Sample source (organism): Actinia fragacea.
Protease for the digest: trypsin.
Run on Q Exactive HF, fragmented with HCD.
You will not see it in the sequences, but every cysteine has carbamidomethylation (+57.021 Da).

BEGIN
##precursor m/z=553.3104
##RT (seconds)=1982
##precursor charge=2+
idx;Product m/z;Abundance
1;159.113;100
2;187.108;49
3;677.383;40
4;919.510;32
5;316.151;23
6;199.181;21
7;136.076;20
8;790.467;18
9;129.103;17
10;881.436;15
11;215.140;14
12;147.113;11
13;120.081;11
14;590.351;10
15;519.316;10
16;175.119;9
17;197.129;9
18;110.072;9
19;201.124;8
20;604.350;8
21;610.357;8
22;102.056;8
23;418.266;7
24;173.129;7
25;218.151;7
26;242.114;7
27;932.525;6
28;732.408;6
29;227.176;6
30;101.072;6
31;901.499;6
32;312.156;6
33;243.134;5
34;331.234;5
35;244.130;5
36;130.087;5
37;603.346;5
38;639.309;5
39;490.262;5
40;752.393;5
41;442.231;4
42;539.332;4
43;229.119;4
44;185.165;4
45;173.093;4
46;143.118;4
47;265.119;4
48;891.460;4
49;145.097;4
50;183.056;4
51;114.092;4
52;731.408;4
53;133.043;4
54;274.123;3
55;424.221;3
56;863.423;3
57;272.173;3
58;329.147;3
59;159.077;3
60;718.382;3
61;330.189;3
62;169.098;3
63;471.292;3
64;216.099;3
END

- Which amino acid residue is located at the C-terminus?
  Lysine (K)

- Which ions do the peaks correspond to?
  159.113,a2
187.108,b2
677.383,y7
919.510,y9
316.151,b3
790.467,y8
129.103,y1-H2O
215.140,int. EI-CO
147.113,y1
590.351,y6
519.316,y5
201.124,y2-NH3
102.056,immonium E
418.266,y4
218.151,y2
901.499,y9-H2O
243.134,int. EI
331.234,y3
130.087,y1-NH3
229.119,int. VE
173.093,int. AT
145.097,int. AT-CO
159.077,int. SA
330.189,y7-H2O(2+)
169.098,b2-H2O

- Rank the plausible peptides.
  SVEISATSLAK
Match probability: 99%

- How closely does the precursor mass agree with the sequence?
  The mass error is +3.2 ppm, as the calculated m/z is 553.3086.

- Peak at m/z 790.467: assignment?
  m/z 790.467 is assigned as y8, that is, the last 8 residues (ISATSLAK), charge 1+.